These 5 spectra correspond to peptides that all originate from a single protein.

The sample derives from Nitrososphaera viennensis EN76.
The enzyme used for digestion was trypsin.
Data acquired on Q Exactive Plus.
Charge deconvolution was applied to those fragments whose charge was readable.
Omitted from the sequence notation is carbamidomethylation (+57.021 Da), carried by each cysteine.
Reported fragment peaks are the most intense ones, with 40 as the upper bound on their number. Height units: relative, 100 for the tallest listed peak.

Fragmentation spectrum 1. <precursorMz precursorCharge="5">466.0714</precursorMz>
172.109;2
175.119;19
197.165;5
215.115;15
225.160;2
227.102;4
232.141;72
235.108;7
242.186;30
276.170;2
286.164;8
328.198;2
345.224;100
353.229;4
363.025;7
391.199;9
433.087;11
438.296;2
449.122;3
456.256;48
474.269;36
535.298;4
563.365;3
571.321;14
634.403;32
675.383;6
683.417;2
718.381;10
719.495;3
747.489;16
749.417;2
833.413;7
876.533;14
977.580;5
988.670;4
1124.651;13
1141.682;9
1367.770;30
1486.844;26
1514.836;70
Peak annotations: y3 at 345.22, y2 at 232.14, y4-H2O at 456.26, y4 at 474.27, int. PVRPLA at 634.40, b2 at 242.19, y1 at 175.12, y2-NH3 at 215.12, y5 at 571.32, y6 at 718.38, int. FKD at 391.20, y5^2+ at 286.16, y7 at 833.41, b9 at 988.67, int. PE at 227.10, int. PVR at 353.23, int. PVRPL at 563.37, int. FK at 276.17, b8^2+ at 438.30, b2-NH3 at 225.16, y3-NH3 at 328.20, b12^2+ at 683.42
Possible peptides:
1) IKPVRPLAIETFKDFPEIGR | 99%

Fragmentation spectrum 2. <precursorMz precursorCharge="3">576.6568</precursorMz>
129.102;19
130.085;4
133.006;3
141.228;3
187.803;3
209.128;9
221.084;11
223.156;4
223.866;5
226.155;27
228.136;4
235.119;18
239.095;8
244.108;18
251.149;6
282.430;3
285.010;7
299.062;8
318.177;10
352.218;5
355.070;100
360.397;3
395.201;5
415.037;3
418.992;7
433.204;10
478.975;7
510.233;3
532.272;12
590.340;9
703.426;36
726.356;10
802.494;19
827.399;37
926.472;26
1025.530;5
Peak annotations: y8 at 827.40, b6 at 703.43, b2 at 226.16, y9 at 926.47, b7 at 802.49, y1-H2O at 129.10, int. PH at 235.12, y5 at 532.27, y7 at 726.36, y3 at 318.18, y4 at 433.20, b2-NH3 at 209.13, b5 at 590.34, int. HL at 251.15, b6^2+ at 352.22, y10 at 1025.53, int. VTGH at 395.20, int. LN at 228.14, int. HL-CO at 223.16, y1-NH3 at 130.09
Possible peptides:
1) KPHLNIVVTGHVDNGK | 99%

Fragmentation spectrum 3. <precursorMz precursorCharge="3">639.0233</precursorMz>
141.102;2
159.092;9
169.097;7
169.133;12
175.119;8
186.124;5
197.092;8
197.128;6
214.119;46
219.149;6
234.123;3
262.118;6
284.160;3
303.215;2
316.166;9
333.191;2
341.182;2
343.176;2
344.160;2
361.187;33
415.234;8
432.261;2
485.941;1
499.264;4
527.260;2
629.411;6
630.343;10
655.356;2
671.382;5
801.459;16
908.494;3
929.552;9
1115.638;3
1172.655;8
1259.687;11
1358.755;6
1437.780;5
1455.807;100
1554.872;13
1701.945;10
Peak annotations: y13 at 1455.81, b2 at 214.12, b3 at 361.19, y7 at 801.46, y14 at 1554.87, int. VP-CO at 169.13, y11 at 1259.69, y15 at 1701.95, y11^2+ at 630.34, immonium W at 159.09, y8 at 929.55, b2-NH3 at 197.09, y1 at 175.12, y10 at 1172.66, y12 at 1358.76, y5 at 629.41, int. VP at 197.13, int. NF at 262.12, a2 at 186.12, int. NF-CO at 234.12, y9 at 1115.64, int. PVS at 284.16, y16^2+ at 908.49, int. PVSGW at 527.26, int. PVSGWK at 655.36, y2 at 303.22, b3-NH3 at 344.16, b3-H2O at 343.18, a3 at 333.19, int. PVSG at 341.18
Possible peptides:
1) VNFVPVSGWKGDNLVKR | 99%

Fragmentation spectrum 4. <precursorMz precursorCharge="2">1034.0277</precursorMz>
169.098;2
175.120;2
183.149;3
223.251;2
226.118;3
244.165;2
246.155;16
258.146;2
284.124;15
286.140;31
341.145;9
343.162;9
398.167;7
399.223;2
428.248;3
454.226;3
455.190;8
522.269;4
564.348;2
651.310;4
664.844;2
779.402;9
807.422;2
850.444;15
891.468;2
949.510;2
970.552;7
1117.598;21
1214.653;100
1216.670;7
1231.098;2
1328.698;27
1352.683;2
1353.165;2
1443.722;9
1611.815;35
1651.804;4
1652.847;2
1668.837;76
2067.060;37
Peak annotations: y11 at 1214.65, y16 at 1668.84, prec at 2067.06, y15 at 1611.82, b3 at 286.14, y12 at 1328.70, y10 at 1117.60, y2 at 246.16, y7 at 850.44, int. PAD at 284.12, y13 at 1443.72, int. GPAD at 341.15, y6 at 779.40, int. PADN at 398.17, y5 at 651.31, y4 at 522.27, y16-NH3 at 1651.80, int. VAKE at 428.25, int. GPA at 226.12, int. PA at 169.10, b4 at 399.22, a3 at 258.15, y17^2+ at 891.47, y8 at 949.51, y1 at 175.12, y12^2+ at 664.84, int. PPAVAK at 564.35
Possible peptides:
1) GDIIGPADNPPAVAKEFEAR | 99%

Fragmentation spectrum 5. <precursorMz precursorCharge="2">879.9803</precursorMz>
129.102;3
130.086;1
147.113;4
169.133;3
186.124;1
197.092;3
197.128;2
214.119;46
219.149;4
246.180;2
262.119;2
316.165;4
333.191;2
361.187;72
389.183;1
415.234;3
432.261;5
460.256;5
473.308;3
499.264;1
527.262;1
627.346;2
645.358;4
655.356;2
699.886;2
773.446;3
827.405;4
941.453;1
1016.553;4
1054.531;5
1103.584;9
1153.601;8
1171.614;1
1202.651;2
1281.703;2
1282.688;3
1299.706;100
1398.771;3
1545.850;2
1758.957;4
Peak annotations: y12 at 1299.71, b3 at 361.19, b2 at 214.12, y10 at 1103.58, b4 at 460.26, a4 at 432.26, y9 at 1016.55, prec at 1758.96, y1 at 147.11, y6 at 645.36, y7 at 773.45, y4 at 473.31, y13 at 1398.77, int. VP-CO at 169.13, y1-H2O at 129.10, b2-NH3 at 197.09, y12-NH3 at 1282.69, int. PVSGWK at 655.36, a3 at 333.19, y2 at 246.18, y14 at 1545.85, y12-H2O at 1281.70, y13^2+ at 699.89, int. NF at 262.12, y11 at 1202.65, int. VP at 197.13, y6-H2O at 627.35, y1-NH3 at 130.09, a2 at 186.12, int. PVSGW at 527.26
Possible peptides:
1) VNFVPVSGWKGDNLVK | 99%

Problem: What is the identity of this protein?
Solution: Elongation factor 1-alpha (ef1a, A0A060HQ54).

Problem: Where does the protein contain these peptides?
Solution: KPHLNIVVTGHVDNGK (6-21), VNFVPVSGWKGDNLVK (188-203), VNFVPVSGWKGDNLVKR (188-204), GDIIGPADNPPAVAKEFEAR (311-330), IKPVRPLAIETFKDFPEIGR (391-410).

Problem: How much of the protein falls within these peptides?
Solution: The peptides include 73 of the 437 residues of the protein (17%).